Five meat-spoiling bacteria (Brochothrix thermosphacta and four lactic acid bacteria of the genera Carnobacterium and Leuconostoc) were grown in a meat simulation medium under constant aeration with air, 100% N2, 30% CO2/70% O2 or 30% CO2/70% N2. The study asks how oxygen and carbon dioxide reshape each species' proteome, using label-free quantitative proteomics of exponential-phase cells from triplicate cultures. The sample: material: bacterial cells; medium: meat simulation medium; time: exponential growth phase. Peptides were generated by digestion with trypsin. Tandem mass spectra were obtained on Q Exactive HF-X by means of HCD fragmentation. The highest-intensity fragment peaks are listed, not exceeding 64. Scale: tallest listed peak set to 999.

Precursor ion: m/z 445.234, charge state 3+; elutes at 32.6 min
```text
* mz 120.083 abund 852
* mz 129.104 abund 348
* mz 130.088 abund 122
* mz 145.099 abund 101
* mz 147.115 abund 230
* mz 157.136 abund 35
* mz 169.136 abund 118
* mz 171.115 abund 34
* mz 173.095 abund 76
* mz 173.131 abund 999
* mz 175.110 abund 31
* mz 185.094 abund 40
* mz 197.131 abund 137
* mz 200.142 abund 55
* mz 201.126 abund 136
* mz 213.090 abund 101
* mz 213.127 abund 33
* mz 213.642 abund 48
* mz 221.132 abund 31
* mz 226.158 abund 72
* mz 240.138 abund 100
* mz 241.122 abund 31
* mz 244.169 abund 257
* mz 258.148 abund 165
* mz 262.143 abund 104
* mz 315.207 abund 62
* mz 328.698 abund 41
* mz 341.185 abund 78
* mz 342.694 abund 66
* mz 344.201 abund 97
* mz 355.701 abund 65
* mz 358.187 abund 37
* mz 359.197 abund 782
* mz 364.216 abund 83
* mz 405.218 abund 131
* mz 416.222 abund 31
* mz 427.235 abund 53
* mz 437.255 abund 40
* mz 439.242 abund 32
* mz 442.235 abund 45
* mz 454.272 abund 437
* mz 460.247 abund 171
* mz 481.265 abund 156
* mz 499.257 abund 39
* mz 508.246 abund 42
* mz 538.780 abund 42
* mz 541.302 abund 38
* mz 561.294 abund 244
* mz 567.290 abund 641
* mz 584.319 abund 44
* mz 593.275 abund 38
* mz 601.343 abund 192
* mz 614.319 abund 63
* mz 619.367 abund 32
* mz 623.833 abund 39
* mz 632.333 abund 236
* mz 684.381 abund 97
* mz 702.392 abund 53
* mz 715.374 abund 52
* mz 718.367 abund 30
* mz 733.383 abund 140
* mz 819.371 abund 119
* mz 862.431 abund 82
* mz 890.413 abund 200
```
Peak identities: y1 = 147.12, y2 = 244.17, y3 = 315.21, y5 = 541.30, y8++ = 481.27, y9++ = 538.78, y10++ = 567.29, y11++ = 623.83, y11+++ = 416.22, b2 = 201.13, b3 = 258.15, y1-H2O = 129.10, y1-NH3 = 130.09, y2-H2O = 226.16, b3-H2O = 240.14, a2 = 173.13
Call: SLGDTYRPEAPK
Assignment confidence: 99%
Modified residues: none
Elemental formula: C58H92N16O20
Monoisotopic mass: 1332.6674 Da
Matched intensity: 38%
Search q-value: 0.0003
Observed mass: 1332.680 Da
Residues the ladder does not order: T5-R7, P8-E9